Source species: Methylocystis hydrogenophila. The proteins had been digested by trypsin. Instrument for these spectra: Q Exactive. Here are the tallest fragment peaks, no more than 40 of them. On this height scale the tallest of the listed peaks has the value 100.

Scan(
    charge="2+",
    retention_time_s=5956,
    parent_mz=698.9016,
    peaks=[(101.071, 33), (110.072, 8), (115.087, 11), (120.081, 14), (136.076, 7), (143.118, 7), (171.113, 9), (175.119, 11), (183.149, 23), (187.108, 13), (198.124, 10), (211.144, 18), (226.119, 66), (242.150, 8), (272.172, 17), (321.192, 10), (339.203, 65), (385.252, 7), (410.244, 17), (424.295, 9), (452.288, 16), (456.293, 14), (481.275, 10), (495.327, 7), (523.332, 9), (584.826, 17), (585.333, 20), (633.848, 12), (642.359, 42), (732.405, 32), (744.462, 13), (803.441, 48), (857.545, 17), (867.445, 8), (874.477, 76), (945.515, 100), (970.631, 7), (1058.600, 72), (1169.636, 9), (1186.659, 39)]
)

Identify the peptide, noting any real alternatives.
LPQLAAAFEALPR, very strong

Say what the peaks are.
y1 175.119 | y2 272.172 | y3 385.252 | y4 456.293 | y5 585.333 | y6 732.405 | y7 803.441 | y8 874.477 | y9 945.515 | y10 1058.600 | y11 1186.659 | y12²⁺ 642.359 | b2 211.144 | b3 339.203 | b4 452.288 | y11-NH3 1169.636 | y11-H2O²⁺ 584.826 | y12-NH3²⁺ 633.848 | b3-H2O 321.192 | a2 183.149 | a4 424.295 | int. PQ-CO 198.124 | int. PQ 226.119 | int. QL 242.150 | int. PQLAA 481.275 | imm(Q) 101.071 | imm(F) 120.081

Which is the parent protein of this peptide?
SulP family inorganic anion transporter (EHO51_03815, A0A3G8M4G6, Methylocystis rosea), residues 449 to 461.

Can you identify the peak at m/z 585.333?
m/z 585.333 = y5; the last 5 residues (EALPR), charge 1+.